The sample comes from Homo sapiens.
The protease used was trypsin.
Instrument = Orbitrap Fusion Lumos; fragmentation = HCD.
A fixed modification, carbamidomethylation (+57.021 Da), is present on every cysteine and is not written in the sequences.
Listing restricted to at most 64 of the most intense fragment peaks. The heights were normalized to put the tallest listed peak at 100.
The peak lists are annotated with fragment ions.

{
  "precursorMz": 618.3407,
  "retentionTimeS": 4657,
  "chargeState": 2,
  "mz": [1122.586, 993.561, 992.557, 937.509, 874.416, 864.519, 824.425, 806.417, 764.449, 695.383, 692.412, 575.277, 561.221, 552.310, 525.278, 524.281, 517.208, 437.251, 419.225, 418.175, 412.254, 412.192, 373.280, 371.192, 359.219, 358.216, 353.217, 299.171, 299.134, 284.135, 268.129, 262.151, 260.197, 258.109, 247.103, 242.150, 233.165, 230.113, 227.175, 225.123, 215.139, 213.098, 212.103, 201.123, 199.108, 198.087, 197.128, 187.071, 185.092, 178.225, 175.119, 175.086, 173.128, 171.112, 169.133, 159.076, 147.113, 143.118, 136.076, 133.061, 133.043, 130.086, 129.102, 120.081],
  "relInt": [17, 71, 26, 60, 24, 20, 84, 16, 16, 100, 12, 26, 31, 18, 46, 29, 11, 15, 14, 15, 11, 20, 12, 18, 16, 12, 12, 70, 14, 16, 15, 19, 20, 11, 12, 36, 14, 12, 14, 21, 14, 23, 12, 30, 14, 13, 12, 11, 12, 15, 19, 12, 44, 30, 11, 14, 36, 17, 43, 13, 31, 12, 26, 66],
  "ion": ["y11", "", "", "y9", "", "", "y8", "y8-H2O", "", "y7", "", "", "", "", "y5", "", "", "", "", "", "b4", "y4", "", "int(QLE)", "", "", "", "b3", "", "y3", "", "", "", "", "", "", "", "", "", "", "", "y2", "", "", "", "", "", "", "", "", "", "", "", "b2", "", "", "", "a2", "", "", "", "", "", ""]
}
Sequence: LGQLEGLLQAHG
How sure: 0.99
Close rivals: none
Calculated mass: 1234.6670 Da | Precursor mass error: -0.1 ppm | Matched intensity: 34% | Cleavages seen: 9 of 11 | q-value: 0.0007 | Termini: one end was not made by the enzyme | Residues whose order the peaks leave open: G6-L7, H11-G12